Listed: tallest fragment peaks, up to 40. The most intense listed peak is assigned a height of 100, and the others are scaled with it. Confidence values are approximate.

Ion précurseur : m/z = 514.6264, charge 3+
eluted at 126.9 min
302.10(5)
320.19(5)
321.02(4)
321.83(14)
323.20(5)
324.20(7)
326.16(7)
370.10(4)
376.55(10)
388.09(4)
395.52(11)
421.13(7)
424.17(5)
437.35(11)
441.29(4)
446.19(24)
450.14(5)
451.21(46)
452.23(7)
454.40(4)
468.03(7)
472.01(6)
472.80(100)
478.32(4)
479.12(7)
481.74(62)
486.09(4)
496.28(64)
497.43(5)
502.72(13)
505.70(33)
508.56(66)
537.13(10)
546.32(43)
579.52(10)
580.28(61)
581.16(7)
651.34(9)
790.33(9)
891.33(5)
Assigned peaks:
472.80 b7-H2O++
508.56 precursor-H2O+++
481.74 b7++
580.28 y2
451.21 y1
546.32 b8++
446.19 b6++
395.52 b5++
437.35 b6-H2O++
376.55 y4++
537.13 b8-H2O++
651.34 y3
790.33 b5
581.16 y2 isotope
326.16 y3++
452.23 y1 isotope
891.33 b6
441.29 y5++
Interpretation: [TMTpro]-AVDAETAEK[TMTpro]
Assignment confidence: 99%
Theoretical neutral mass: 1540.8594 Da; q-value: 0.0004; Order not fixed by the main ion series: A1-A4

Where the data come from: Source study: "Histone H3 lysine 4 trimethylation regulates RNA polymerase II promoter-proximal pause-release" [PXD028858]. Species sampled: Mus musculus. Cell lysates immunoprecipitated with anti-RNAPII (8WG16) or IgG, on-bead trypsin/LysC digestion, TMTpro labelling, pooled, high-pH reversed-phase fractionation into 4 fractions plus unfractionated; nanoAcquity LC on Orbitrap Fusion Lumos. Sample conditions: strain: E14 embryonic stem cells, DPY30-mAID; material: cells; extract: immunoprecipitate; mixed conditions: vehicle (DMSO) 0 h and auxin 8 h; anti-RNA polymerase II and IgG control pull-downs. Digestion of the proteins employed trypsin. Fragmentation was carried out by CID, with Orbitrap Fusion Lumos as the instrument. Low-resolution MS/MS; allow 0.5 m/z on fragment masses.